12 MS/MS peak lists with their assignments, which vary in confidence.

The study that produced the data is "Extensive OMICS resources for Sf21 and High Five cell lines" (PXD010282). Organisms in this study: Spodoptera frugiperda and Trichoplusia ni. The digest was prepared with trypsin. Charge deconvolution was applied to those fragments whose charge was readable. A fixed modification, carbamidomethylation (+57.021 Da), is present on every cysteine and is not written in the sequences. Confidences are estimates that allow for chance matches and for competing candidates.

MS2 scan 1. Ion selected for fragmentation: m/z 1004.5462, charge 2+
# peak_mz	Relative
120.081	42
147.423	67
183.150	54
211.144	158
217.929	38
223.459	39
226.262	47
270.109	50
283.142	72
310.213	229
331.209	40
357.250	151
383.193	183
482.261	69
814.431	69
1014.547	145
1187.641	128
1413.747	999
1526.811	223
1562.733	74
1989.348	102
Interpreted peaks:
  1187.641 y11
  1413.747 y13
  270.109 b2
  383.193 b3
  482.261 b4
  183.150 internal PL-CO
  211.144 internal PL
  310.213 internal PLV
Call: (carb)-EPLVLPEPEGIVTTLTEK
Est. probability: 0.40
Not ruled out: anything else [0.60]
Precursor neutral mass: 2007.078 Da

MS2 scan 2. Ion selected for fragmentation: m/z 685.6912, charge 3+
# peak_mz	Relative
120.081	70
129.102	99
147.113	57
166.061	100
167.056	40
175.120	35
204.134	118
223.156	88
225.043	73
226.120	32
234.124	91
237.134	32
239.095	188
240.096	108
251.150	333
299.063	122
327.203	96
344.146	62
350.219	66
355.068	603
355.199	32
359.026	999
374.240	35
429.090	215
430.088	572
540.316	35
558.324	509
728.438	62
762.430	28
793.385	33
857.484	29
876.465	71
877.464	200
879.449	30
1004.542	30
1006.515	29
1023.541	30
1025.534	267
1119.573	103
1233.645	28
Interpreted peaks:
  147.113 y1
  204.134 y2
  374.240 y4
  558.324 y6
  1004.542 y10
  1119.573 y11
  251.150 b2
  350.219 b3
  129.102 y1-H2O
  540.316 y6-H2O
  327.203 y7-H2O²⁺
  223.156 a2
  355.199 internal GIPS
  120.081 imm(F)
Call: LHVDDNKLDFEGIPSGIGK with an M+1 precursor
Est. probability: 0.99
Molecular formula: C91H144N24O30 | Share of listed intensity explained: 29% | Precursor neutral mass: 2054.052 Da (M+1 peak)

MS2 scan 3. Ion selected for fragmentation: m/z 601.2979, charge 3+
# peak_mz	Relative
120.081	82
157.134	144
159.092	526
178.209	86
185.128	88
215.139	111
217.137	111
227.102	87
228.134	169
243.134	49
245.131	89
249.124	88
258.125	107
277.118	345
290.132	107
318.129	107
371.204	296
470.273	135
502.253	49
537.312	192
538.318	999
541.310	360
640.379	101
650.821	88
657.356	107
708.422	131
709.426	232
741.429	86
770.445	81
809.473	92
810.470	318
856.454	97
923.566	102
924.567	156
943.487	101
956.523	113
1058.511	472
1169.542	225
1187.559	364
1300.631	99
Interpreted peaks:
  470.273 y4
  541.310 y5
  640.379 y6
  741.429 y7
  856.454 y8
  943.487 y9
  1058.511 y10
  1187.559 y11
  1300.631 y12
  650.821 y12²⁺
  185.128 b2
  371.204 b3
  502.253 b4
  1169.542 y11-H2O
  157.134 a2
  215.139 internal LE-CO
  217.137 internal ML-CO
  243.134 internal LE
  245.131 internal ML
  258.125 internal AW
  290.132 internal WM-CO
  318.129 internal WM
  159.092 imm(W)
Call: LAWMLEN(deam)SDTVAVSHK
Est. probability: 0.99
Molecular formula: C79H124N20O26S | Precursor error: +0.1 ppm | Share of listed intensity explained: 54% | Precursor neutral mass: 1800.872 Da

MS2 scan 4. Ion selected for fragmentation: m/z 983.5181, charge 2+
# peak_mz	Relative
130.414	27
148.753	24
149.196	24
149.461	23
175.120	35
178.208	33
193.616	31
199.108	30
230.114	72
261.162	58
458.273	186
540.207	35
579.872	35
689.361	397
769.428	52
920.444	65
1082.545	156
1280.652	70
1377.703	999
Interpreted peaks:
  175.120 y1
  458.273 y4
  769.428 y7
  1082.545 y10
  1280.652 y12
  1377.703 y13
  689.361 y13²⁺
  261.162 b2
  199.108 internal PT
  230.114 internal TQ
Call: LFTQVPPTPSEPVDVPSR
Est. probability: 0.90
Molecular formula: C89H140N22O28 | Precursor error: +0.5 ppm | Share of listed intensity explained: 87% | Precursor neutral mass: 1965.022 Da

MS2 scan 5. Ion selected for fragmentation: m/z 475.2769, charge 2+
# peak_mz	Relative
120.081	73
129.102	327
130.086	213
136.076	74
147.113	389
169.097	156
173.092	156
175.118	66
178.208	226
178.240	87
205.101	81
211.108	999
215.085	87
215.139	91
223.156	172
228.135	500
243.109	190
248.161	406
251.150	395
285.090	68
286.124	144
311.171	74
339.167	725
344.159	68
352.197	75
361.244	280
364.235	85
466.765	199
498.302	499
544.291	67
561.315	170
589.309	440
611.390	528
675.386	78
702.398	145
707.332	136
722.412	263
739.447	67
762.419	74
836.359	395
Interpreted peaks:
  147.113 y1
  248.161 y2
  361.244 y3
  498.302 y4
  611.390 y5
  739.447 y6
  211.108 b2
  339.167 b3
  589.309 b5
  702.398 b6
  129.102 y1-H2O
  130.086 y1-NH3
  722.412 y6-NH3
  311.171 a3
  561.315 a5
  466.765 precursor-NH3²⁺
  215.139 internal LT
  223.156 internal LH-CO
  251.150 internal LH
  352.197 internal HLT
  364.235 internal LHL
Call: LN(-nh3)QLHLTK
Est. probability: 0.65
Not ruled out: LNQ(-nh3)LHLTK [0.05]; anything else [0.30]
Positional isomers that this scan does not fully resolve.
Precursor neutral mass: 948.539 Da

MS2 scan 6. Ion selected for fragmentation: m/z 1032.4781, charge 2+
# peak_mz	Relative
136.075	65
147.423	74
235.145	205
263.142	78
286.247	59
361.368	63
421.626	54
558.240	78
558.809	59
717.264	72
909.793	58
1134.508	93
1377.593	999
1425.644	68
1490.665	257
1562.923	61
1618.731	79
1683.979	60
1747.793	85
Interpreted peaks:
  263.142 b2
  1134.508 b9
  1377.593 b12
  1490.665 b13
  1618.731 b14
  1747.793 b15
  235.145 a2
  136.075 imm(Y)
Call: VYELNERDDGADIQENLA
Est. probability: 0.90
Molecular formula: C86H134N24O35 | Precursor error: -1.3 ppm | Share of listed intensity explained: 73% | Precursor neutral mass: 2062.942 Da

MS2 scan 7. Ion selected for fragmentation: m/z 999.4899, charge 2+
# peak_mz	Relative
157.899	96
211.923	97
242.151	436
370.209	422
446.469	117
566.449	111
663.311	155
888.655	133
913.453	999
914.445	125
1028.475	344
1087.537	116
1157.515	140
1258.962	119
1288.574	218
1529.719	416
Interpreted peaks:
  663.311 y6
  913.453 y8
  1028.475 y9
  1157.515 y10
  1288.574 y11
  1529.719 y13
  242.151 b2
  370.209 b3
Call: LQQVLQMEN(deam)HISSQADR
Est. probability: 0.98
Molecular formula: C82H136N26O30S | Precursor error: +0.8 ppm | Share of listed intensity explained: 77% | Precursor neutral mass: 1996.965 Da

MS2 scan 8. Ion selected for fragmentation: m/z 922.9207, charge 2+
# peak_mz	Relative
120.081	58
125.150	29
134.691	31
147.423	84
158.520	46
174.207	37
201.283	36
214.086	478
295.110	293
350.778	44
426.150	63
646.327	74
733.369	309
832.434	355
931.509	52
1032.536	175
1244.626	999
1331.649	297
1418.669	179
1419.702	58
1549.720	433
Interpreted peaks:
  646.327 y8
  733.369 y9
  832.434 y10
  931.509 y11
  1032.536 y12
  1244.626 y14
  1331.649 y15
  1418.669 y16
  1549.720 y17
  295.110 b2
  426.150 b3
  120.081 imm(F)
Call: FM(ox)MSSPDTVVSGGGGGVSR with an M+1 precursor
Est. probability: 0.99
Molecular formula: C75H122N22O28S2 | Share of listed intensity explained: 80% | Precursor neutral mass: 1843.827 Da (M+1 peak)

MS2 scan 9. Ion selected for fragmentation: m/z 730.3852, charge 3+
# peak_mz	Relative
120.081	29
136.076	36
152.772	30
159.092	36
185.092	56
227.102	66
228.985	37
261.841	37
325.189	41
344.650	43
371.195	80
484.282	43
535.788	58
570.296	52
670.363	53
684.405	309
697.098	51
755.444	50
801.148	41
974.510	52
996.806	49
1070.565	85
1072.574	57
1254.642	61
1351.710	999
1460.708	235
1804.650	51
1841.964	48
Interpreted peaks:
  684.405 y7
  755.444 y8
  1070.565 y11
  535.788 y11²⁺
  1254.642 y13
  1351.710 y14
  371.195 b4
  484.282 b5
  670.363 b6
  570.296 y12-H2O²⁺
  185.092 internal PS
  325.189 internal PVQ
  159.092 imm(W)
Call: AGELLWPAPPSPSMAPVQAAAK
Est. probability: 0.90
Molecular formula: C100H157N25O28S | Precursor error: -0.6 ppm | Share of listed intensity explained: 69% | Precursor neutral mass: 2188.134 Da

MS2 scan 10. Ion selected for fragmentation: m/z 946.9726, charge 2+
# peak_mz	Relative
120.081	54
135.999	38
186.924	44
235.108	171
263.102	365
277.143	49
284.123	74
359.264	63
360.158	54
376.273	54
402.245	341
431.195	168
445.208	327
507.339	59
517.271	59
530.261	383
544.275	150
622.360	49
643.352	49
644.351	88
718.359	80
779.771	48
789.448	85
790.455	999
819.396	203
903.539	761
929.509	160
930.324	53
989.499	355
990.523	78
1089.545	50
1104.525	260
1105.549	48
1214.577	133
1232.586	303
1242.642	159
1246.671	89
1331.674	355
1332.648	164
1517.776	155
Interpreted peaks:
  402.245 y3
  517.271 y4
  819.396 y7
  989.499 y9
  1104.525 y10
  1232.586 y11
  263.102 b2
  1214.577 y11-H2O
  445.208 b4-H2O
  544.275 b5-H2O
  643.352 b6-H2O
  235.108 a2
  120.081 imm(F)
Call: DFISVVQDGLTSNN(deam)NIR
Est. probability: 0.95
Molecular formula: C80H129N23O30 | Precursor error: +1.6 ppm | Share of listed intensity explained: 39% | Precursor neutral mass: 1891.931 Da

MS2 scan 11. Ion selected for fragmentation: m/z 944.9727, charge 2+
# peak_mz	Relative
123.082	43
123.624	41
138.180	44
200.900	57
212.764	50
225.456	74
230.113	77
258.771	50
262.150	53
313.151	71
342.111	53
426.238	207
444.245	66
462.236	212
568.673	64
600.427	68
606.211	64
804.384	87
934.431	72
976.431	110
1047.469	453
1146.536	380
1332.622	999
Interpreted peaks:
  262.150 y2
  804.384 y7
  976.431 y9
  1047.469 y10
  1146.536 y11
  1332.622 y12
  444.245 b4
  426.238 b4-H2O
  230.113 internal TQ
Call: ITQTIWVAGDLNN(deam)AESR
Est. probability: 0.85
Not ruled out: ITQTIWVAGDLN(deam)NAESR [0.10]
Positional isomers that this scan does not fully resolve.
Molecular formula: C81H129N23O29 | Precursor error: -1.0 ppm | Share of listed intensity explained: 72% | Precursor neutral mass: 1887.931 Da

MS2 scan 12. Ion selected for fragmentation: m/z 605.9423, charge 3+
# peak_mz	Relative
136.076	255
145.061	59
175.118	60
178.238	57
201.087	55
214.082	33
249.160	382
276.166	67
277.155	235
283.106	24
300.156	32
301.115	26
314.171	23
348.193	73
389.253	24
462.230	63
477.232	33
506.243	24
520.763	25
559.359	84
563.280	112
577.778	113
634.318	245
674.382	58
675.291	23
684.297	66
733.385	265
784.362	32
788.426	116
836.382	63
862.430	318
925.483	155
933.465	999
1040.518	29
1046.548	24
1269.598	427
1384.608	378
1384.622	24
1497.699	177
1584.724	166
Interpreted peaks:
  175.118 y1
  276.166 y2
  389.253 y3
  559.359 y5
  674.382 y6
  788.426 y7
  925.483 y8
  1040.518 y9
  520.763 y9²⁺
  577.778 y10²⁺
  1269.598 y11
  1384.608 y12
  1497.699 y13
  1584.724 y14
  836.382 y15²⁺
  145.061 b2
  684.297 y12-NH3²⁺
  784.362 y14-NH3²⁺
  214.082 b3-H2O
  301.115 b4-H2O
Call: GSSSLDN(deam)NDHNDGLLTR
Est. probability: 0.90
Molecular formula: C71H114N24O32 | Precursor error: +1.1 ppm | Share of listed intensity explained: 40% | Precursor neutral mass: 1814.805 Da